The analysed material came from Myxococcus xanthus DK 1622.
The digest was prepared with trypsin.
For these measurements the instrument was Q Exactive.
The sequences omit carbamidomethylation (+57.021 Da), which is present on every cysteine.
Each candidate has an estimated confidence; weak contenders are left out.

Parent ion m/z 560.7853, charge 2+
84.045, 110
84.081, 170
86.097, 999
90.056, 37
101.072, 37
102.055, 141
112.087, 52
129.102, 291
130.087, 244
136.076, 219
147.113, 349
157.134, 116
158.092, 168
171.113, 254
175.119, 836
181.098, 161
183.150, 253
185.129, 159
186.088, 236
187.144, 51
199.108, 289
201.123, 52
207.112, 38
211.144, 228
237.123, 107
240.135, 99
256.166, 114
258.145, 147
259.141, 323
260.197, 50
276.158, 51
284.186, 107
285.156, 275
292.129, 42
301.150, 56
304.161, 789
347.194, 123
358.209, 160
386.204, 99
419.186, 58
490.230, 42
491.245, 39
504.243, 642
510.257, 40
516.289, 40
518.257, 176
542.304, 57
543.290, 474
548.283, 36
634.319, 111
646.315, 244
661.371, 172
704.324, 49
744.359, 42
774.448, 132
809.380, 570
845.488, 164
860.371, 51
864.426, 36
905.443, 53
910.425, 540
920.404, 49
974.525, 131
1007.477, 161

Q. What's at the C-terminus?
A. Arginine, symbol R.

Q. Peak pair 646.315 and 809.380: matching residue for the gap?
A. The two peaks differ by 163.065; this matches tyrosine (Y), residue mass 163.063.

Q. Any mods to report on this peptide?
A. Negative.

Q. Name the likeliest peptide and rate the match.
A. LPTYQVDER
ID confidence: high

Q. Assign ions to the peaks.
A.
  84.045 immonium E-H2O
  86.097 immonium L/I
  101.072 immonium Q
  102.055 immonium E
  112.087 immonium R-NH3
  136.076 immonium Y
  158.092 y1-NH3
  171.113 int PT-CO
  175.119 y1
  181.098 int PT-H2O
  183.150 a2
  199.108 int PT
  211.144 b2
  292.129 int YQ
  304.161 y2
  419.186 y3
  490.230 int PTYQ
  504.243 y8²⁺
  518.257 y4
  646.315 y5
  704.324 int PTYQVD
  809.380 y6
  910.425 y7
  1007.477 y8

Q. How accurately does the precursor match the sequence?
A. The expected m/z is 560.7853, making the error 0.0 ppm.